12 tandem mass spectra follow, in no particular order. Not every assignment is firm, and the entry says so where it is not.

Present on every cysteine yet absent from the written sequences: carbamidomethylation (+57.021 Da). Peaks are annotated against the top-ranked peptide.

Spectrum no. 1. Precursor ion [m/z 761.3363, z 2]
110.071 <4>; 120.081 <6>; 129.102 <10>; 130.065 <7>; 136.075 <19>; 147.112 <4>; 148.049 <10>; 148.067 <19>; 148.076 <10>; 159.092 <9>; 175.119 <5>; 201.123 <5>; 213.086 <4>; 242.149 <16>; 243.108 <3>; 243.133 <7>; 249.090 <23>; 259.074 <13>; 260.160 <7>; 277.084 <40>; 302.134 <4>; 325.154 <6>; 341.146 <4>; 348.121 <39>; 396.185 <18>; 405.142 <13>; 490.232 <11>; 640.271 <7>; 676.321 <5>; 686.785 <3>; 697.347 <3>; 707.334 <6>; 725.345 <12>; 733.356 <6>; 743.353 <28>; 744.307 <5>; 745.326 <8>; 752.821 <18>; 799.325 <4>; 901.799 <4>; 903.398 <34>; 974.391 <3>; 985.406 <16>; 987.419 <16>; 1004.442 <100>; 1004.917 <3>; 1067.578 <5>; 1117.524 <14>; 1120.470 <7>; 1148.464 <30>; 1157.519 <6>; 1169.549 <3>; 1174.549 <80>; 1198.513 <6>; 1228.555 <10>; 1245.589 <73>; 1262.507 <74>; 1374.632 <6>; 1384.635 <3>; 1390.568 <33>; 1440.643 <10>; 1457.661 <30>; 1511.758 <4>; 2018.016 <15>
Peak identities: {"y1 +R": 175.119, "y12": 1117.524, "y13 +G": 1174.549, "y14 +A": 1245.589, "y15 +E": 1374.632, "b2 +M(+15.99)E": 277.084, "b3 +A": 348.121, "b4 +G": 405.142, "y13-NH3": 1157.519, "y14-NH3": 1228.555, "b2-CH4SO": 213.086, "b2-H2O": 259.074, "b4-CH4SO": 341.146, "b8-NH3": 799.325, "a2": 249.090, "precursor-NH3++": 752.821}
Rank 1: M(+15.99)EAGPDAKGGDSSAGR
Confidence in the match: 90%
Source protein: Proline rich transmembrane protein 1B (Prrt1b, A0A140LJJ2)

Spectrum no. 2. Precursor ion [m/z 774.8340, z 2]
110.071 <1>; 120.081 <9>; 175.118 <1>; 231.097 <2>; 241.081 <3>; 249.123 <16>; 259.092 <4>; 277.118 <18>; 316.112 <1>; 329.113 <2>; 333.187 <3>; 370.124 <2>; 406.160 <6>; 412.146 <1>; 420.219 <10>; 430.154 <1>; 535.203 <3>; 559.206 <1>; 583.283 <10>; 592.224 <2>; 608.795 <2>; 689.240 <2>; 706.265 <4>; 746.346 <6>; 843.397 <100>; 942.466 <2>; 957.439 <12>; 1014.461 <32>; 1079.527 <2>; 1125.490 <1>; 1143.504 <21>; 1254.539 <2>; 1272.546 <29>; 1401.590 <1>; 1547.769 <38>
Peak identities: {"y1 +R": 175.118, "y3 +SA": 333.187, "y4 +S": 420.219, "y5 +Y": 583.283, "y6 +Y": 746.346, "y7 +P": 843.397, "y8 +N": 957.439, "y9 +G": 1014.461, "y10 +E": 1143.504, "y11 +E": 1272.546, "y12 +E": 1401.590, "b2 +FE": 277.118, "b3 +E": 406.160, "b4 +E": 535.203, "b5 +G": 592.224, "b6 +N": 706.265, "y10-H2O": 1125.490, "y11-H2O": 1254.539, "b6-NH3": 689.240, "a2": 249.123, "internal-EE-CO": 231.097, "internal-EE-H2O": 241.081, "internal-EE": 259.092, "internal-EEG": 316.112, "internal-EEGN": 430.154, "F immonium": 120.081}
Rank 1: FEEEGNPYYSSAR
Confidence in the match: 99%
Source protein: Methylcrotonoyl-CoA carboxylase beta chain, mitochondrial (Mccc2, Q3ULD5)

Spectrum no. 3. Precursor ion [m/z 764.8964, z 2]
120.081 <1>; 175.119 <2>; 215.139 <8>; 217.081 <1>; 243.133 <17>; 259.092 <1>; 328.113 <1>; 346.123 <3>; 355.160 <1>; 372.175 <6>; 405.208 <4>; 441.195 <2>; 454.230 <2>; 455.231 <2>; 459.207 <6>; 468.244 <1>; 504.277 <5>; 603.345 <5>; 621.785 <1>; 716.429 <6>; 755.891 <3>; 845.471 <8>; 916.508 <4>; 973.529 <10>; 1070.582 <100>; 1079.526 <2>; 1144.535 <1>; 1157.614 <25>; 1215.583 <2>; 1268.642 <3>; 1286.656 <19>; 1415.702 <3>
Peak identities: {"y1 +R": 175.119, "y3 +TE": 405.208, "y4 +V": 504.277, "y5 +V": 603.345, "y6 +L": 716.429, "y7 +E": 845.471, "y8 +A": 916.508, "y9 +G": 973.529, "y10 +P": 1070.582, "y11 +S": 1157.614, "y12 +E": 1286.656, "y13 +E": 1415.702, "b2 +IE": 243.133, "b3 +E": 372.175, "b4 +S": 459.207, "y12-H2O": 1268.642, "b4-H2O": 441.195, "a2": 215.139, "precursor-H2O++": 755.891, "internal-ES": 217.081, "internal-EE": 259.092, "internal-EES-H2O": 328.113, "internal-EES": 346.123, "internal-PGAE": 355.160, "internal-PGAEL": 468.244}
Rank 1: IEESPGAELVVTER
Confidence in the match: 99%
Source protein: Programmed cell death protein 1 (Pdcd1, Q02242)

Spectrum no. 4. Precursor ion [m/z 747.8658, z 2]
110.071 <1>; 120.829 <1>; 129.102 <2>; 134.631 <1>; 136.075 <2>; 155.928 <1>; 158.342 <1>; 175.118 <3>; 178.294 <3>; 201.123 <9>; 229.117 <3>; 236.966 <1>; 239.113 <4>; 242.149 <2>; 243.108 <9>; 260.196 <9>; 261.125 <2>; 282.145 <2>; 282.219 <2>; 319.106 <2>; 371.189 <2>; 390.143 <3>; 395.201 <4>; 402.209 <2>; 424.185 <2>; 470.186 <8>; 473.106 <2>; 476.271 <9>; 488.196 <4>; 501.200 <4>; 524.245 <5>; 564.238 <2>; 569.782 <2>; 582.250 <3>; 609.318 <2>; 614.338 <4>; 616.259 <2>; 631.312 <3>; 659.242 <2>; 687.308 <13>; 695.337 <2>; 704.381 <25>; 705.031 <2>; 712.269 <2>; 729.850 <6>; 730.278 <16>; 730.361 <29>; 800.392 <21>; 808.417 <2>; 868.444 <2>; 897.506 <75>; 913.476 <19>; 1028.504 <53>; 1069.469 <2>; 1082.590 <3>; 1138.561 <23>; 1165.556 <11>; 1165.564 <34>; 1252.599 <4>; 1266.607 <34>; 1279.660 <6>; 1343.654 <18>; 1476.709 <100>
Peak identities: {"y1 +R": 175.118, "y3 +GY": 395.201, "y4 +E": 524.245, "y5 +Y": 687.308, "y6 +L": 800.392, "y7 +L": 913.476, "y8 +D": 1028.504, "y9 +H": 1165.564, "y10 +T": 1266.607, "b2 +EV": 229.117, "b5 +THD": 582.250, "b6 +L": 695.337, "b7 +L": 808.417, "b5-H2O": 564.238, "a2": 201.123, "H immonium": 110.071, "Y immonium": 136.075}
Rank 1: EVTHDLLYEGYR
Confidence in the match: 99%
Source protein: Septin-1 (Septin1, P42209)

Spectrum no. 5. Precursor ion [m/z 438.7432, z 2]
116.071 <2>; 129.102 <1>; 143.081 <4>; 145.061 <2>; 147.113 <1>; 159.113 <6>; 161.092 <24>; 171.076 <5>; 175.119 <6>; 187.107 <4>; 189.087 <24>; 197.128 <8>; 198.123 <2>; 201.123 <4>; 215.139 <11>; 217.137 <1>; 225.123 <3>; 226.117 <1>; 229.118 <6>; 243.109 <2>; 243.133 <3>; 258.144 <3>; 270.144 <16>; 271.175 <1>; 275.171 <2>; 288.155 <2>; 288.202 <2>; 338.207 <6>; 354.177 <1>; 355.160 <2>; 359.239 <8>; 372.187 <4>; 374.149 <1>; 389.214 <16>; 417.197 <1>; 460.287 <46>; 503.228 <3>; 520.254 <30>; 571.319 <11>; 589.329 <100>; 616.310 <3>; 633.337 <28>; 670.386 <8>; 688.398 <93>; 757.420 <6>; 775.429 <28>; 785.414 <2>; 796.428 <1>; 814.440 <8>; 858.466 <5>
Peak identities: {"y1 +R": 175.119, "y2 +L": 288.202, "y3 +A": 359.239, "y4 +T": 460.287, "y5 +E": 589.329, "y6 +V": 688.398, "y7 +S": 775.429, "b2 +TS": 189.087, "b3 +V": 288.155, "b4 +E": 417.197, "y2-NH3": 271.175, "y5-H2O": 571.319, "y6-H2O": 670.386, "y7-H2O": 757.420, "b2-H2O": 171.076, "b3-H2O": 270.144, "a2": 161.092, "internal-SV-CO": 159.113, "internal-SV": 187.107, "internal-VE-CO": 201.123, "internal-VE": 229.118}
Rank 1: TSVETALR
Confidence in the match: 99%
Source protein: F-actin-capping protein subunit alpha-2 (Capza2, P47754)

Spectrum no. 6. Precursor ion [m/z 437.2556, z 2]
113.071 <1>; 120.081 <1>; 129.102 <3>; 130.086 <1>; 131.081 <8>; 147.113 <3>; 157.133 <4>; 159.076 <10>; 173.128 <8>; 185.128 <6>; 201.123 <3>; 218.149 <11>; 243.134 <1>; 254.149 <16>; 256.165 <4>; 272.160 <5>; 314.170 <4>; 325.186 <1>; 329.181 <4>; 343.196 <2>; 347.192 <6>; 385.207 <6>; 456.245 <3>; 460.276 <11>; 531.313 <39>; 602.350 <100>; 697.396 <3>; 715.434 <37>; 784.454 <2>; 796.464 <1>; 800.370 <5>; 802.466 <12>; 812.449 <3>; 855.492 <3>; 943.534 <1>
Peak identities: {"y1 +K": 147.113, "y2 +A": 218.149, "y3 +E": 347.192, "y4 +L": 460.276, "y5 +A": 531.313, "y6 +A": 602.350, "y7 +I": 715.434, "y8 +S": 802.466, "b2 +AS": 159.076, "b3 +I": 272.160, "b4 +A": 343.196, "y1-H2O": 129.102, "y1-NH3": 130.086, "y2-NH3": 201.123, "y3-H2O": 329.181, "y8-H2O": 784.454, "b3-H2O": 254.149, "b4-H2O": 325.186, "a2": 131.081, "internal-IA-CO": 157.133, "internal-IA": 185.128, "internal-LE": 243.134, "internal-IAA": 256.165, "internal-ALE": 314.170, "internal-AALE": 385.207}
Rank 1: ASIAALEAK
Confidence in the match: 99%
Source protein: Myosin-9 (Myh9, Q8VDD5)

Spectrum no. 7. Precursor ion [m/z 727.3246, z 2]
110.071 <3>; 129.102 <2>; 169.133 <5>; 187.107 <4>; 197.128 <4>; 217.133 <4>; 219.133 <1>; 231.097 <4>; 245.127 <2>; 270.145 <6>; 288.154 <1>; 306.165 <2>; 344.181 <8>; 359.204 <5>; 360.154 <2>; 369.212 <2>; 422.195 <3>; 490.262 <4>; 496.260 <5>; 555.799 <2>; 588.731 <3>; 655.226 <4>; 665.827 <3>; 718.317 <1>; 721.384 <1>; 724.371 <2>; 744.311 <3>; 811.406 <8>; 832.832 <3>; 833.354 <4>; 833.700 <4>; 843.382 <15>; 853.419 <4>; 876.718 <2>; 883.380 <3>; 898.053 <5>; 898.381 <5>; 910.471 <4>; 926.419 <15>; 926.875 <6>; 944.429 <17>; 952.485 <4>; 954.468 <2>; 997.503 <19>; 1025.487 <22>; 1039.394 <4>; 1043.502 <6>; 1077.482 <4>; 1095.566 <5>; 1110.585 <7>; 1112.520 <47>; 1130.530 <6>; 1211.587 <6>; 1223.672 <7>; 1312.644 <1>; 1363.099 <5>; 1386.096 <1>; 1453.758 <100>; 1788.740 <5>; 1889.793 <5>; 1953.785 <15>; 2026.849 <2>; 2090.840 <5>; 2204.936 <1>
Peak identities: none
Rank 1: no peptide assigned

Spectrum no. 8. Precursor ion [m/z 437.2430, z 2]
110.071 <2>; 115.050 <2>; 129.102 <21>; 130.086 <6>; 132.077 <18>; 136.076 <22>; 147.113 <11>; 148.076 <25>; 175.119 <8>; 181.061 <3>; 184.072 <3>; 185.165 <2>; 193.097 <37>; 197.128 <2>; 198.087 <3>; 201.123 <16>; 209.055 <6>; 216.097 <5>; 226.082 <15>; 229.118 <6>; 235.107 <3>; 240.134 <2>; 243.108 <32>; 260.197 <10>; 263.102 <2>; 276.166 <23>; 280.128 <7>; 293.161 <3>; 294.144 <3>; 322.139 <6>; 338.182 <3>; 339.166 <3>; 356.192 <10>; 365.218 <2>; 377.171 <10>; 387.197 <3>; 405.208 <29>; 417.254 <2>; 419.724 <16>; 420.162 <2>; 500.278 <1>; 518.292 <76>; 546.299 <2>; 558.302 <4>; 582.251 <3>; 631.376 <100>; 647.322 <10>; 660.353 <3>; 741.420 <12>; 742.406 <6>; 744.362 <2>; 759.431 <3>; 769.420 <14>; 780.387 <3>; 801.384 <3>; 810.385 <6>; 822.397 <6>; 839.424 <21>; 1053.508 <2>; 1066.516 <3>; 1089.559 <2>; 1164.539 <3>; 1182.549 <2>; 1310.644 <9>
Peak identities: {"y1 +R": 175.119, "y2 +T": 276.166, "y3 +E": 405.208, "y4 +L": 518.292, "y5 +L": 631.376, "y6 +Q": 759.431, "b2 +NQ": 243.108, "b3 +L": 356.192, "y3-H2O": 387.197, "y4-H2O": 500.278, "y6-H2O": 741.420, "y6-NH3": 742.406, "b2-NH3": 226.082, "b3-H2O": 338.182, "b3-NH3": 339.166}
Rank 1: NQLLETR
Confidence in the match: 95%
Source protein: Keratin, type II cytoskeletal 80 (Krt80, Q0VBK2)

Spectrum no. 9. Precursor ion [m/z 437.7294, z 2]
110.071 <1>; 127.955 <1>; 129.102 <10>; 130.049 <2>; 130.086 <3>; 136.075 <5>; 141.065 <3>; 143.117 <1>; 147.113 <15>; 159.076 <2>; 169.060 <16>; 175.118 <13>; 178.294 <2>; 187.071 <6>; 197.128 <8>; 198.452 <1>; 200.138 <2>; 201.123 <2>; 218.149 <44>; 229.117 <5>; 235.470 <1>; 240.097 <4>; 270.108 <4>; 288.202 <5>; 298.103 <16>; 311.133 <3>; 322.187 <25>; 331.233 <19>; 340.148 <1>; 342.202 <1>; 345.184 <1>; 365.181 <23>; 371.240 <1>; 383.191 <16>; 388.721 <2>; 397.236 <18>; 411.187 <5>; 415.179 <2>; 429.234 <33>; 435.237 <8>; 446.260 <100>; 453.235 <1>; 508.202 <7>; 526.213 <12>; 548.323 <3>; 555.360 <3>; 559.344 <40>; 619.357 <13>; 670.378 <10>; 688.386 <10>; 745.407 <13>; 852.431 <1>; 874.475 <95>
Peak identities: none
Rank 1: unidentified

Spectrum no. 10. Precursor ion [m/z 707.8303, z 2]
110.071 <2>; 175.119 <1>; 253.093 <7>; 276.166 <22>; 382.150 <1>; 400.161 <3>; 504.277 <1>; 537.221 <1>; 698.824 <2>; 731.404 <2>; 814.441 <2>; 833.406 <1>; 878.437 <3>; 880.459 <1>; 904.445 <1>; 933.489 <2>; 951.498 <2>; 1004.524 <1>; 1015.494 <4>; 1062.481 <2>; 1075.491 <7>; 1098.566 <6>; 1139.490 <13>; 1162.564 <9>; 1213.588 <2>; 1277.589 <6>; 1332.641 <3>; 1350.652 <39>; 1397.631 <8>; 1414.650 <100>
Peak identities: {"y1 +R": 175.119, "y2 +T": 276.166, "y4 +LD": 504.277, "y6 +NI": 731.404, "y7 +M(+15.99)": 878.437, "y8 +H": 1015.494, "y9 +F": 1162.564, "y10 +D": 1277.589, "b2 +HD": 253.093, "b3 +F": 400.161, "b4 +H": 537.221, "b9": 1139.490, "y7-CH4SO": 814.441, "y8-CH4SO": 951.498, "y9-CH4SO": 1098.566, "y10-CH4SO": 1213.588, "b3-H2O": 382.150, "b9-CH4SO": 1075.491, "precursor-H2O++": 698.824, "precursor": 1414.650, "H immonium": 110.071}
Rank 1: HDFHM(+15.99)NILDTR
Confidence in the match: 99%
Source protein: Programmed cell death protein 1 (Pdcd1, Q02242)

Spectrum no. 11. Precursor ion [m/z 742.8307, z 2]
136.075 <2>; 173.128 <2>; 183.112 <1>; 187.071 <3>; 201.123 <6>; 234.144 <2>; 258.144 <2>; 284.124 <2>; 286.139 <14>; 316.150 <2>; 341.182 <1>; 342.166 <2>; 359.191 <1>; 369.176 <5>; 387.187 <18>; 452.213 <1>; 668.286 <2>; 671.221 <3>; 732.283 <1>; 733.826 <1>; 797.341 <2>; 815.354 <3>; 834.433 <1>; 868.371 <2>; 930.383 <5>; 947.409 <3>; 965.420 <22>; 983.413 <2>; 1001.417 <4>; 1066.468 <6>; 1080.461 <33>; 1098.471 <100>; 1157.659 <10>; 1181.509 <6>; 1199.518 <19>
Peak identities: none
Rank 1: unassigned

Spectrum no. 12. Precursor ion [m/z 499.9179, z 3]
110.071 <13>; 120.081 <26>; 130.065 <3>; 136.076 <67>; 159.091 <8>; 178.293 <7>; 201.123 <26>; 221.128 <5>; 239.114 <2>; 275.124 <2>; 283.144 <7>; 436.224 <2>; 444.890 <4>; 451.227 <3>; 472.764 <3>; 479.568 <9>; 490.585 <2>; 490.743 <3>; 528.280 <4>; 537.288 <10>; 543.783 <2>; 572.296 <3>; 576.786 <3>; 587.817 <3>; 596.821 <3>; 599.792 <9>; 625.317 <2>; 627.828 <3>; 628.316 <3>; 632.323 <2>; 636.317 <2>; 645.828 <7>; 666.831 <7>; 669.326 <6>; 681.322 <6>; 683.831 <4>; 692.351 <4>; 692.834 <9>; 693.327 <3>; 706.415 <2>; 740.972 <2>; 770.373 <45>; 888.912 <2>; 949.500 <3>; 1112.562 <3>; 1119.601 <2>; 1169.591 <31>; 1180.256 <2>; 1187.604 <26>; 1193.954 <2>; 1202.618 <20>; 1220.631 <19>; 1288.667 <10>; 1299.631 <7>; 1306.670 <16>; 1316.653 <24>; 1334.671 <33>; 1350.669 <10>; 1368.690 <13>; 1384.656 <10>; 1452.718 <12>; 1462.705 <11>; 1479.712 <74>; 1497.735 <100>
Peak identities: none
Rank 1: no peptide assigned

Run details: Origin (species): Mus musculus. The digest was prepared with trypsin. The instrument used was Orbitrap Fusion Lumos. Multiply charged fragments may be listed at their singly charged m/z, since the data were charge-deconvoluted.